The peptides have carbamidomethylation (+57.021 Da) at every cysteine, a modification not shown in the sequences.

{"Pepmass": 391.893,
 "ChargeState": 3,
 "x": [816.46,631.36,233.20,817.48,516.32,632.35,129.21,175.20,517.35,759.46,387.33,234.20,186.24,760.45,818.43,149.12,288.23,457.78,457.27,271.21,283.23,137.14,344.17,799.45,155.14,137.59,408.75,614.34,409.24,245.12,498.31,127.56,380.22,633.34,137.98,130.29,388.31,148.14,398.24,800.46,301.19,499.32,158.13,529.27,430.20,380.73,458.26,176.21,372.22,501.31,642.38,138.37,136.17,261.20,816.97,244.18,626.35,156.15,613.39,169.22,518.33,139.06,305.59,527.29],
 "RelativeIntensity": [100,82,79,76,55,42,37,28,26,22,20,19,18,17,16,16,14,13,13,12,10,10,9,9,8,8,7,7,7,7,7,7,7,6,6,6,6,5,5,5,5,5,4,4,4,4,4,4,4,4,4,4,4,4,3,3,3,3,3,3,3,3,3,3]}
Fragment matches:
158.13	y1-NH3+
175.20	y1+
233.20	a2+
261.20	b2+
271.21	y2-NH3+
288.23	y2+
380.22	y6++
387.33	y3+
388.31	y3+ isotope
408.75	y7++
457.27	y8++
498.31	y4-H2O+
516.32	y4+
517.35	y4+ isotope
613.39	y5-H2O+
631.36	y5+
632.35	y5+ isotope
759.46	y6+
799.45	y7-NH3+
800.46	y7-NH3+ isotope
816.46	y7+
Possible identities: {"FIPGKDEVIR": 0.99}
Modified residues: none
Cleavages seen: 8 of 9
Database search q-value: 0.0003
Organism: Trichodesmium erythraeum

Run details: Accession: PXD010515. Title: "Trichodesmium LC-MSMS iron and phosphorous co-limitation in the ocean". This one is from Trichodesmium erythraeum IMS101. Sample conditions: strain: IMS101. Proteins were subjected to digestion with trypsin. Which instrument? Orbitrap Fusion. MS2 resolution: low (0.5 m/z tolerance).